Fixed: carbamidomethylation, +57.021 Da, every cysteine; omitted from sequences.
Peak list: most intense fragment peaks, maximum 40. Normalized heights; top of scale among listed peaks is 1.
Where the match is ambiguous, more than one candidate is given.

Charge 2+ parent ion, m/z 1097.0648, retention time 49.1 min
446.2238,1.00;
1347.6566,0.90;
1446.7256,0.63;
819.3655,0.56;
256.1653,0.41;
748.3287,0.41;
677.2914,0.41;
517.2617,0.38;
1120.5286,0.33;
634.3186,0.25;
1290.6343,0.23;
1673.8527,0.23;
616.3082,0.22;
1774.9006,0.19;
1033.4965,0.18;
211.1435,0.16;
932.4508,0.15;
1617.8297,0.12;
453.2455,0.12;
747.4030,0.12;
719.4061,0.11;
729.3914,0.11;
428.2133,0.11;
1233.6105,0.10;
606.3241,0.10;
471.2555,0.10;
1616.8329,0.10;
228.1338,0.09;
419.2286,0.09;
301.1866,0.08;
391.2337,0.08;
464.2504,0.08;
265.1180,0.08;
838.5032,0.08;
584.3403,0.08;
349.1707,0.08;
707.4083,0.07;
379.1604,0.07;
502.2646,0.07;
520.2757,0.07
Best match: AALYTGGIVGGLSTIAACAPSDK (prob. 0.99)
PTMs: only the fixed ones | Calculated monoisotopic mass: 2192.1147 Da | Explained intensity: 91% | From protein: RH72958p (Dmel\CG2076, Q9VZ34) | Observed mass: 2192.115 Da
Fragment matches:
446.2238,1.00 [y4];
1347.6566,0.90 [y14];
1446.7256,0.63 [y15];
819.3655,0.56 [y8];
256.1653,0.41 [b3];
748.3287,0.41 [y7];
677.2914,0.41 [y6];
517.2617,0.38 [y5];
1120.5286,0.33 [y11];
634.3186,0.25 [b7];
1290.6343,0.23 [y13];
1673.8527,0.23 [y18];
616.3082,0.22 [b7-H2O];
1774.9006,0.19 [y19];
1033.4965,0.18 [y10];
211.1435,0.16 [?];
932.4508,0.15 [y9];
1617.8297,0.12 [y17 13C];
453.2455,0.12 [?];
747.4030,0.12 [b8];
719.4061,0.11 [a8];
729.3914,0.11 [b8-H2O];
428.2133,0.11 [y4-H2O];
1233.6105,0.10 [y12];
606.3241,0.10 [a7];
471.2555,0.10 [?];
1616.8329,0.10 [y17];
228.1338,0.09 [int GGI];
419.2286,0.09 [b4];
301.1866,0.08 [?];
391.2337,0.08 [a4];
464.2504,0.08 [?];
265.1180,0.08 [int YT];
838.5032,0.08 [?];
584.3403,0.08 [?];
349.1707,0.08 [y3];
707.4083,0.07 [?];
379.1604,0.07 [int YTGG];
502.2646,0.07 [b5-H2O];
520.2757,0.07 [b5]

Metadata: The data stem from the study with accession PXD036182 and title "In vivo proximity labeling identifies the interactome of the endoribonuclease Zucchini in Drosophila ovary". Sample species: Drosophila melanogaster. TurboID proximity labeling in Drosophila ovaries was used to map the proximal proteome of the piRNA biogenesis endoribonuclease Zucchini (Zuc). Biotinylated peptides from ovaries expressing Zuc-TurboID were compared with a control TurboID construct, here a nuclear export signal (NES) TurboID. Sample conditions: material: ovary; extract: streptavidin-enriched biotinylated peptides. Proteolysis: trypsin. Instrument = Orbitrap Eclipse; fragmentation = HCD.